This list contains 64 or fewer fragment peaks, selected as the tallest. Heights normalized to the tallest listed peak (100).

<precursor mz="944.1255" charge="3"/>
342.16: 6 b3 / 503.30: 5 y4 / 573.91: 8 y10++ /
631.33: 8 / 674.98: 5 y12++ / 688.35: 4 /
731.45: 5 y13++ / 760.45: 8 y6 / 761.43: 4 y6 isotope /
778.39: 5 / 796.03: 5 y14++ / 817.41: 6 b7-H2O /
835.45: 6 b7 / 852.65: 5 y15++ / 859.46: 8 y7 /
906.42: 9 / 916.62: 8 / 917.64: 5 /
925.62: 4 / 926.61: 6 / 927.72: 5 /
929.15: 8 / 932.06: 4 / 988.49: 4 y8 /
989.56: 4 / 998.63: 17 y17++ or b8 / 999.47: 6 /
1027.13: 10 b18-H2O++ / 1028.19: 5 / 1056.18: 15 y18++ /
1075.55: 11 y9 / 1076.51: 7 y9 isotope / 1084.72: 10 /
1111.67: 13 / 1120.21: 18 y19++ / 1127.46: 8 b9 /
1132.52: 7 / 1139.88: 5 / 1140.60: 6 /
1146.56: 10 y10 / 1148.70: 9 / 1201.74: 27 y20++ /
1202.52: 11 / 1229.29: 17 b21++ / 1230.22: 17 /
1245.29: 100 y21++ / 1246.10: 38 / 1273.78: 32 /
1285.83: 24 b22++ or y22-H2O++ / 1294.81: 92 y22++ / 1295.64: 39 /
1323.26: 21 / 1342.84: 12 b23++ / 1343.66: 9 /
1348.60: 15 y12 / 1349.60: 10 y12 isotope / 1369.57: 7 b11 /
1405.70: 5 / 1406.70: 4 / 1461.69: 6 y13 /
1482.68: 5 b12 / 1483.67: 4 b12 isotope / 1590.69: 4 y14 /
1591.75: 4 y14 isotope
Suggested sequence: GK(cam)VSYQDYEIEISDASEVEKEINK
Match probability: 40%
Could also be: (cam)-GKVSYQDYEIEISDASEVEKEINK (prob. 30%)
Same sequence; the site is what is uncertain.

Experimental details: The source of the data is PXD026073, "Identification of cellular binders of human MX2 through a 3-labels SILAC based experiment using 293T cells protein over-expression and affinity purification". Species sampled: Homo sapiens. Sample conditions: strain: 293T; material: cell lysate; extract: streptavidin affinity purification. The peptides come from proteins digested with trypsin. Instrument = LTQ Orbitrap Velos. Fragment m/z values are accurate only to about 0.5.